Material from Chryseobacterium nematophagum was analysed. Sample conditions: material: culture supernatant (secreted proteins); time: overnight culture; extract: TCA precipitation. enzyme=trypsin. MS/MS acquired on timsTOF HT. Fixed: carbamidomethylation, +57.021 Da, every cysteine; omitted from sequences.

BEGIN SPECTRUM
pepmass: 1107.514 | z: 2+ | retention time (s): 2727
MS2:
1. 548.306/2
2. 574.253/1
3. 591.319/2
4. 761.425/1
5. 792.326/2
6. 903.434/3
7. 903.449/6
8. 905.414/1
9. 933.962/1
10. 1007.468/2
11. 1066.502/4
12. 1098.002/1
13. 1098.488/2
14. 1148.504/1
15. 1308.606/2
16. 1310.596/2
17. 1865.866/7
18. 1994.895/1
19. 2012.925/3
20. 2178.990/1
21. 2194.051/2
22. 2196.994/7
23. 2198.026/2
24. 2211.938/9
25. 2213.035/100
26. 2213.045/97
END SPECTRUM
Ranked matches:
- AEFPESMLNQYPEESINSK selected as M+1 - 0.90
PTMs: none
Molecular formula: C96H145N23O35S
Backbone bonds with an ion: 8 of 18
Residues whose order the peaks leave open: A1-E2, P4-E5, S6-M7, N9-Q10, P12-E14, S15-K19
Assigned peaks: {"y5": 548.306, "y8": 903.449, "y9": 1066.502, "y11": 1308.606, "y16": 1865.866, "y17": 2012.925, "b5": 574.253, "b7": 792.326, "b8": 905.414, "b11": 1310.596, "y17-H2O": 1994.895, "p-H2O++": 1098.002, "p-NH3++": 1098.488}